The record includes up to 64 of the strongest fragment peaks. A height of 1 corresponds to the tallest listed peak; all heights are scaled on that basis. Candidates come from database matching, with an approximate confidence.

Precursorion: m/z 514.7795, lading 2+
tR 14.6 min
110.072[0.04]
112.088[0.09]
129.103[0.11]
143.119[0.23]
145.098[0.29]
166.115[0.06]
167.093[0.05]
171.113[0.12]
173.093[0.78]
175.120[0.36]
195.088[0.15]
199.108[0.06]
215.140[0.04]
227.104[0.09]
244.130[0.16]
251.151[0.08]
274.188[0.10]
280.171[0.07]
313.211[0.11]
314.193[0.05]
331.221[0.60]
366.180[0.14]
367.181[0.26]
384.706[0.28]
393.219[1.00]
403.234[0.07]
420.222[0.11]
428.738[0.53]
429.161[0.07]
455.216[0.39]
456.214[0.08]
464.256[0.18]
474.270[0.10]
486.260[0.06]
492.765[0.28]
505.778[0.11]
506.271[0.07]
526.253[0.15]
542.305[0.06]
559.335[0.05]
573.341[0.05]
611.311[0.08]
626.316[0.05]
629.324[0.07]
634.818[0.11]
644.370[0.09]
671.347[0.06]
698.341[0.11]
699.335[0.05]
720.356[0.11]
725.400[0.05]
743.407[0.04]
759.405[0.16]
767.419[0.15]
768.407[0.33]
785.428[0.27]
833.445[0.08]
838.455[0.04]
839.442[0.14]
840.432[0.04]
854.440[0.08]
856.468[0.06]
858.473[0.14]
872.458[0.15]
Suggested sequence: TAAPELDRR (almost certain)
Molecular formula: C42H73N15O15 | Calculated monoisotopic mass: 1027.5411 Da | Neutral mass: 1027.544 Da | Specificity: one end was not made by the enzyme
Fragment matches:
393.219,y6++
173.093,b2
331.221,y2
428.738,y7++
455.216,internal PELD
175.120,y1
768.407,y6-NH3
145.098,a2
384.706,y6-NH3++
785.428,y6
464.256,y8++
244.130,b3
767.419,y6-H2O
839.442,y7-NH3
698.341,b7
313.211,y2-H2O
505.778,p-H2O++
420.222,y7-NH3++
227.104,internal PE
112.088,Imm-R-NH3
854.440,b8
280.171,y4++
506.271,p-NH3++
199.108,internal PE-CO
856.468,y7
542.305,y4-NH3
671.347,y5-NH3
314.193,y2-NH3
559.335,y4
838.455,y7-H2O

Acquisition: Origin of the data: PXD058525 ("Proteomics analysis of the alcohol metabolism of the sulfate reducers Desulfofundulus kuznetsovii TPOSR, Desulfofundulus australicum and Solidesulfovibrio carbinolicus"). The enzyme used for digestion was trypsin. Measured on Orbitrap Exploris 480 (HCD).